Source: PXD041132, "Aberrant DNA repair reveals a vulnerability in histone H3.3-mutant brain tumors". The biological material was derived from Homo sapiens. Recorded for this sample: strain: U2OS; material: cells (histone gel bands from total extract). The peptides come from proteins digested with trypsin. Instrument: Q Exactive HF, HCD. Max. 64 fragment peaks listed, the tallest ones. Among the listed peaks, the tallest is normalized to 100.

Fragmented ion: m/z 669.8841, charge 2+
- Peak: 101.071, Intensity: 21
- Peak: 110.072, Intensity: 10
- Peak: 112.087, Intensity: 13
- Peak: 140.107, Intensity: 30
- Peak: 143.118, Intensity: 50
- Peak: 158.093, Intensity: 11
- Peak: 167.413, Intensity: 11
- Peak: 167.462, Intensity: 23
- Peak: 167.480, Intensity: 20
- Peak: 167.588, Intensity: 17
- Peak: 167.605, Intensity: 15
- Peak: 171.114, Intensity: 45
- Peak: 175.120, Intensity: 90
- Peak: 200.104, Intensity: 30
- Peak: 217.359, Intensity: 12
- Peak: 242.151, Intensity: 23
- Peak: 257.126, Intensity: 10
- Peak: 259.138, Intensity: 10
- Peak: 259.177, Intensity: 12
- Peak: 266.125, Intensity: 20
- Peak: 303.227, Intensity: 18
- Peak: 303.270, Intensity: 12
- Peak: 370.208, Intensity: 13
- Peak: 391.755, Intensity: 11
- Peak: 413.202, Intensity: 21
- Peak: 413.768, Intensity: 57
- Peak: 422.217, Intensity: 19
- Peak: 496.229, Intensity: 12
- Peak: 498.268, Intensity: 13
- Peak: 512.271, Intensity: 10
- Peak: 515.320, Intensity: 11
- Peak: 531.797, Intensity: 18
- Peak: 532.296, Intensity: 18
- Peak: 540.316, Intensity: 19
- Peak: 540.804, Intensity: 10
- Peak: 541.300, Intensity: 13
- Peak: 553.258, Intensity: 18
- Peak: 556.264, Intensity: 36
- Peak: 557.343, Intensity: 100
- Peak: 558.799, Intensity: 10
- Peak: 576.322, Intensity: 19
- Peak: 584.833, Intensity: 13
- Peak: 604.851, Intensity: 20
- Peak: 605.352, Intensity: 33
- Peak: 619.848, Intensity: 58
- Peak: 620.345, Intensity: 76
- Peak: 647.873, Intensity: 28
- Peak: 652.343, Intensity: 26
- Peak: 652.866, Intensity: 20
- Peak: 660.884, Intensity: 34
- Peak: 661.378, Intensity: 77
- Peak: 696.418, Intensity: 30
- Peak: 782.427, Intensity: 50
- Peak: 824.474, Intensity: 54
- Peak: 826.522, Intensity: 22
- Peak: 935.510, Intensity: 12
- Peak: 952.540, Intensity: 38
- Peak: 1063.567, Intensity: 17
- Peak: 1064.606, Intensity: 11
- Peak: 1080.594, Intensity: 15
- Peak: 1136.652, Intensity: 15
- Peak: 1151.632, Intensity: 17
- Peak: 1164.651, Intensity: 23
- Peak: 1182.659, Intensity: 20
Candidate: GLAQQQRPK(prop)TR
Match confidence: probable, 90%
Next best: -
Molecular formula: C56H99N21O17
Intensity explained: 51%
Backbone bonds with an ion: 6 of 10
Residues whose order the peaks leave open: G1-L2, Q6-R7, P8-T10
Peak annotations: immonium Q (101.071), immonium R-NH3 (112.087), a2 (143.118), y1-NH3 (158.093), b2 (171.114), y1 (175.120), AQ internal (200.104), b3 (242.151), QQ internal (257.126), y2-NH3 (259.138), b4 (370.208), b5 (498.268), y4-NH3 (540.316), y8-NH3++ (540.804), y4 (557.343), y9-NH3++ (576.322), y9++ (584.833), p-H2O++ (660.884), p-NH3++ (661.378), y5-NH3 (696.418), b7 (782.427), y6-NH3 (824.474), y7-NH3 (952.540), y8-NH3 (1080.594), a10 (1136.652), y9-NH3 (1151.632), b10 (1164.651)